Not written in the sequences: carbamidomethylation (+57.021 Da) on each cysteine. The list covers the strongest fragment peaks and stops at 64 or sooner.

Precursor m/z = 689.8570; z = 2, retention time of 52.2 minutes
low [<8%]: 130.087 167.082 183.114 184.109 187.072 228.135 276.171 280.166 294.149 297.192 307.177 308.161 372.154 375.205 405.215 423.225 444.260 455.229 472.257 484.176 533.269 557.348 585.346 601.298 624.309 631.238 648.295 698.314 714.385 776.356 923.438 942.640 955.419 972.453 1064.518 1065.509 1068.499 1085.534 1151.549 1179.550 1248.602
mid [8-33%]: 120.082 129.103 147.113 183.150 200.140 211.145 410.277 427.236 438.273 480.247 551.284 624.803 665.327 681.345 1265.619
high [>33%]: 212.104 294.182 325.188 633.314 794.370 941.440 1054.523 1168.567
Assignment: LPNLFENAGEFK
Confidence: 99%
Molecular formula: C64H95N15O19; Mass error: +4.8 ppm; Share of listed intensity explained: 94%; Protein: Dual specificity protein phosphatase 6 (DUSP6, Q16828); Position in protein: 243-254; Residues whose order the peaks leave open: none
Fragment assignments: 120.082 (immonium F) | 129.103 (y1-H2O) | 130.087 (y1-NH3) | 147.113 (y1) | 183.150 (a2) | 184.109 (int(PN-CO)) | 187.072 (int(GE)) | 200.140 (int(NL-CO)) | 211.145 (b2) | 212.104 (int(PN)) | 228.135 (int(NL)) | 276.171 (y2-H2O) | 294.182 (y2) | 297.192 (a3) | 307.177 (b3-H2O) | 308.161 (b3-NH3) | 325.188 (b3) | 372.154 (int(ENAG)) | 375.205 (int(NLF)) | 405.215 (y3-H2O) | 410.277 (a4) | 423.225 (y3) | 438.273 (b4) | 472.257 (int(PNLF)) | 480.247 (y4) | 533.269 (y5-H2O) | 551.284 (y5) | 557.348 (a5) | 585.346 (b5) | 601.298 (int(PNLFE)) | 624.309 (y11-H2O^2+) | 624.803 (y11-NH3^2+) | 633.314 (y11^2+) | 648.295 (y6-NH3) | 665.327 (y6) | 681.345 (p-NH3^2+) | 714.385 (b6) | 776.356 (y7-H2O) | 794.370 (y7) | 941.440 (y8) | 1054.523 (y9) | 1068.499 (b10-NH3) | 1085.534 (b10) | 1151.549 (y10-NH3) | 1168.567 (y10) | 1248.602 (y11-NH3) | 1265.619 (y11)

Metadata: The sample was taken from Homo sapiens. Fragment ions were generated by HCD.